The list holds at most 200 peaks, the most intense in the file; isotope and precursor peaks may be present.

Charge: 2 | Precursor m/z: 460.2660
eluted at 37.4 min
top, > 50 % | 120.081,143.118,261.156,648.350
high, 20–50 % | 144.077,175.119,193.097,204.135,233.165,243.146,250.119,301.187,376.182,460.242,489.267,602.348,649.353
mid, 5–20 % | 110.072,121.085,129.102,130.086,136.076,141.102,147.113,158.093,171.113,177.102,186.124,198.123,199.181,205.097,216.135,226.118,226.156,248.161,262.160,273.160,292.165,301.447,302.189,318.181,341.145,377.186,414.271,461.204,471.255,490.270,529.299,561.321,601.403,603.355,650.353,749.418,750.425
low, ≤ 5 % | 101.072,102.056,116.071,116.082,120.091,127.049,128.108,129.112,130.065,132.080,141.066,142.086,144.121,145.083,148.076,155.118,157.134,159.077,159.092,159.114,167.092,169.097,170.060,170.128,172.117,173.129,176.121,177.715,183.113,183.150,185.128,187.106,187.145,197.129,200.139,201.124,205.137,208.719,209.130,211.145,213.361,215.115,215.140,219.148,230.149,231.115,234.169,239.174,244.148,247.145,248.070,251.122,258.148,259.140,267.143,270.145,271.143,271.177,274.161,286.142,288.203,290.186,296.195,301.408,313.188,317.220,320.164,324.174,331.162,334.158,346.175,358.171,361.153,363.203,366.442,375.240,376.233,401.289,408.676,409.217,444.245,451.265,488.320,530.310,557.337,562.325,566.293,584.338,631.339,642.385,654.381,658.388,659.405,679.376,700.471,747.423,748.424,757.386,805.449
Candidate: GLFIID(+57.02)GK (70%)
Measured neutral mass: 918.517 Da
Marked peaks:
  120.081 F immonium
  121.085 F immonium M+1
  129.102 y1-18
  130.086 y1-17
  143.118 a2
  144.121 a2 M+1
  147.113 y1
  171.113 b2
  172.117 b2 M+1
  186.124 y2-18
  187.106 y2-17
  204.135 y2
  205.137 y2 M+1
  290.186 a3
  318.181 b3
  358.171 y3-18
  376.182 y3
  377.186 y3 M+1
  451.265 prec-18^2
  471.255 y4-18
  489.267 y4
  490.270 y4 M+1
  584.338 y5-18
  602.348 y5
  603.355 y5 M+1
  749.418 y6
  750.425 y6 M+1

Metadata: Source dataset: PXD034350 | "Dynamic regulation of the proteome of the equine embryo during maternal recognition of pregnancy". Taxon: Equus caballus. Embryo samples concentrated on 10K Amicon filters, short SDS-PAGE, in-gel reduction, alkylation, LysC and trypsin digestion; nano-LC on a 50 cm C18 EasySpray column coupled to a Q Exactive HF-X, data-dependent acquisition, MaxQuant analysis. Sample details: material: embryo (conceptus). The digestion used trypsin. Fragmentation method: HCD.